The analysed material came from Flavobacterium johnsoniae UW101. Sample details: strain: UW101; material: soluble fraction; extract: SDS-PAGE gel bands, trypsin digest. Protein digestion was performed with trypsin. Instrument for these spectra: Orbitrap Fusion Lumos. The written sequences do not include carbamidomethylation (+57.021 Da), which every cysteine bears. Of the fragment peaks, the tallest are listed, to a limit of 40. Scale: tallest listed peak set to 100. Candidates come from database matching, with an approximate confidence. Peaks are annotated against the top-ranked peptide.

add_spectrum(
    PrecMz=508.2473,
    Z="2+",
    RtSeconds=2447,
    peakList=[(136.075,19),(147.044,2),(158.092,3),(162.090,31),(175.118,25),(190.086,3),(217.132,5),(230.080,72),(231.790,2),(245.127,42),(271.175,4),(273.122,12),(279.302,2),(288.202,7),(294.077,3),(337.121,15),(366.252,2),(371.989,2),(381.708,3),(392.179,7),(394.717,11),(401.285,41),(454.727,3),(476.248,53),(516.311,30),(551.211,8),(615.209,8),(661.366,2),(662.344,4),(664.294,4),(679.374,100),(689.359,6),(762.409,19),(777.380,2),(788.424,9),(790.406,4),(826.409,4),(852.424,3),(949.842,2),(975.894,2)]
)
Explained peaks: imm(Y) (136.075), y1-17 (158.092), a1 (162.090), y1 (175.118), b1 (190.086), y2-17 (271.175), b2-64 (273.122), y2 (288.202), b2 (337.121), YDL internal (392.179), y3 (401.285), prec-64^2 (476.248), y4 (516.311), b4-64 (551.211), b4 (615.209), y5-18 (661.366), y5-17 (662.344), b5-64 (664.294), y5 (679.374), y6-64 (762.409), b6-64 (777.380), y6 (826.409)
Assignment: (+26)-YM(ox)YDLLR 85%
Error: -4.3 ppm
Matched intensity: 69%
Cleavages seen: 6 of 6
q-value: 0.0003
Source protein: Fused isobutyryl-CoA mutase (icmF, A5FHG1)
Residues: 82-88
Measured neutral mass: 1014.480 Da
Residues the ladder does not order: none